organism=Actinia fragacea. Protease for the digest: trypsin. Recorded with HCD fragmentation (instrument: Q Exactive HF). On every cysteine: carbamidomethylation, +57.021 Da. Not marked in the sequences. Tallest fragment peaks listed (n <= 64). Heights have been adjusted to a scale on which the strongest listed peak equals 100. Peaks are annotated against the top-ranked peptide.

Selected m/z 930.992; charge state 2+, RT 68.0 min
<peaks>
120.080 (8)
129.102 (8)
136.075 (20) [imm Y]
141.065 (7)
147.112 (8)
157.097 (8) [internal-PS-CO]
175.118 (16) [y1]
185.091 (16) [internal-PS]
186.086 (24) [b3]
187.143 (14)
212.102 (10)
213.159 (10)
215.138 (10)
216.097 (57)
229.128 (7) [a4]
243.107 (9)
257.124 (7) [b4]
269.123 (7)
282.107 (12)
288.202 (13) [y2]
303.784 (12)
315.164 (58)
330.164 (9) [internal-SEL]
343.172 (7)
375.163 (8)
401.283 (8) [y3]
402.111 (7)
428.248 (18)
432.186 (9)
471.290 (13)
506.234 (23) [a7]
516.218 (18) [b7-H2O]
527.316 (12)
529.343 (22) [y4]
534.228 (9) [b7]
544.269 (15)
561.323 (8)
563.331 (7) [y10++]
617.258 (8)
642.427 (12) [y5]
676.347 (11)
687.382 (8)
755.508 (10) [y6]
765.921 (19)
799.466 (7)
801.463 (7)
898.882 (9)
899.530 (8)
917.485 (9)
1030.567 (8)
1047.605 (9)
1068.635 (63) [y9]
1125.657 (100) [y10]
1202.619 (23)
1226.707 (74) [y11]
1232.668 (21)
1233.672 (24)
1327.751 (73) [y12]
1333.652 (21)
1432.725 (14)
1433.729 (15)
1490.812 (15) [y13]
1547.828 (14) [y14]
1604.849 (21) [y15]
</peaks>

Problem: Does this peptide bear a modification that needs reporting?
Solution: No, none.

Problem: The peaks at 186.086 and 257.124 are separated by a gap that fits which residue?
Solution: Taking the difference yields 71.038, in agreement with alanine (A), residue mass 71.037.

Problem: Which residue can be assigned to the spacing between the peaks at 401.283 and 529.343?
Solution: Between the peaks lies a gap of 128.060, matching glutamine (Q), for which the residue mass is 128.059.

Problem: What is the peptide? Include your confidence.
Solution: GGAAGGYTTGPSELIQILR
Chance of being right: 0.99
Competing matches: none close

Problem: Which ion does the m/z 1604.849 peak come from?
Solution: m/z 1604.849 is y15: the last 15 residues (GGYTTGPSELIQILR), charge 1+.

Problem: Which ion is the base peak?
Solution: The annotation at m/z 1125.657 is y10, which stands for the last 10 residues (GPSELIQILR), charge 1+.